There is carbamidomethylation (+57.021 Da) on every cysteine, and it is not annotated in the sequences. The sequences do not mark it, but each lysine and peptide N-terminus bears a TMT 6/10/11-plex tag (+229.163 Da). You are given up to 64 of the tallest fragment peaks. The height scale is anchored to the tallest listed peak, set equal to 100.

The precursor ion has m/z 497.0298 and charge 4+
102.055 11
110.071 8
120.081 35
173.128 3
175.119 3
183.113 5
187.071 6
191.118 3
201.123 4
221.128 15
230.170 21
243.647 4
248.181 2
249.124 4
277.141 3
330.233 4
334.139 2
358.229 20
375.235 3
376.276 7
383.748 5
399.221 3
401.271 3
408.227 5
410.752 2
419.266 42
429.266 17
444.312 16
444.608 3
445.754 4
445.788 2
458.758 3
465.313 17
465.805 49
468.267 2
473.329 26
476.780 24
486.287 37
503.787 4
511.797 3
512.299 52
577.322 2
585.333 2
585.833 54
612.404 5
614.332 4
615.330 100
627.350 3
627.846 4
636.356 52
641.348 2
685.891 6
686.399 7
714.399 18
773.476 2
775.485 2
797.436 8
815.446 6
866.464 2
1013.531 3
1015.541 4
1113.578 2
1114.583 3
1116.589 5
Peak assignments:
615.330  b4
585.833  y8++
512.299  y7++
636.356  y9++
419.266  y5++
486.287  b3
120.081  imm(F)
473.329  y2
476.780  y6++
230.170  tag ion
358.229  b1
714.399  b5
429.266  b2
221.128  internal TF-CO
102.055  imm(E)
797.436  b6-H2O
110.071  imm(H)
686.399  a5
376.276  y1
187.071  internal GE
685.891  y10++
815.446  b6
383.748  y4++
612.404  y3-NH3
183.113  internal VT-H2O
201.123  internal VT
249.124  internal TF
627.846  y9-NH3++
503.787  y7-NH3++
330.233  a1
1015.541  b8-H2O
627.350  y9-H2O++
173.128  internal VT-CO
401.271  a2
375.235  y4-NH3++
410.752  y5-NH3++
334.139  internal FAD
577.322  y8-NH3++
468.267  y6-NH3++
Sequences that fit:
  QAGEVTFADAHRPK [0.99]
Chemical formula: C82[13C]8H143N23[15N]2O25; Bond coverage: 12 of 13; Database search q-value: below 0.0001; Precursor neutral mass: 1984.090 Da

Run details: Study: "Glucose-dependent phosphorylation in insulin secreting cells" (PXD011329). The sample derives from Rattus norvegicus. Sample conditions: strain: INS-1E; material: cell lysate; medium: Krebs-Ringer bicarbonate HEPES buffer; multiplexed conditions: high glucose 16.7 mM and low glucose 2.5 mM at 5, 30 and 60 min. Protease: trypsin. Tandem mass spectra were obtained on LTQ Orbitrap Elite.